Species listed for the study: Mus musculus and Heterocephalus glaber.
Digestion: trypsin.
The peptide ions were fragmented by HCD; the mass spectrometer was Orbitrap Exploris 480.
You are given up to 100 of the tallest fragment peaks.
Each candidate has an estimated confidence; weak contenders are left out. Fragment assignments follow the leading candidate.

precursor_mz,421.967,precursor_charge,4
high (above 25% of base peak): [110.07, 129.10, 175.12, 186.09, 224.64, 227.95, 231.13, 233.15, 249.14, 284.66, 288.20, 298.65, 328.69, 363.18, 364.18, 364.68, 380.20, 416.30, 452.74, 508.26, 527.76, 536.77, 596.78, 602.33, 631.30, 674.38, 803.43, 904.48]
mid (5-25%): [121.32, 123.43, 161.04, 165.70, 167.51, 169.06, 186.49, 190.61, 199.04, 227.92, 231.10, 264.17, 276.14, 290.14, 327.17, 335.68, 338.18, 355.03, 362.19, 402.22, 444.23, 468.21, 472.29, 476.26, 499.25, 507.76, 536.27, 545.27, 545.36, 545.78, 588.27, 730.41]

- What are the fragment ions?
  175.12: y1 +R | 288.20: y2 +I | 416.30: y3 +K | 674.38: y5 +EE | 803.43: y6 +E | 402.22: y6^2 | 904.48: y7 +T | 452.74: y7^2 | 596.78: y10^2 +CGQ | 380.20: b3 +KHN | 190.61: b3^2 | 298.65: b5^2 +LC | 327.17: b6^2 +G | 264.17: y4-18^2 | 328.69: y5-18^2 | 444.23: y7-17^2 | 507.76: y8-18^2 | 508.26: y8-17^2 | 536.27: y9-18^2 | 536.77: y9-17^2 | 588.27: y10-17^2 | 249.14: b2-17 | 362.19: b3-18 | 363.18: b3-17 | 476.26: b4-17 | 290.14: b5-17^2 | 161.04: int(CG) | 186.09: int(GQ) | 231.10: int(TE) | 110.07: immonium H

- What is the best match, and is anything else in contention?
  1. KHNLCGQTEEEKIR | 0.99

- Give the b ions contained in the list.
  b3, b5 and b6.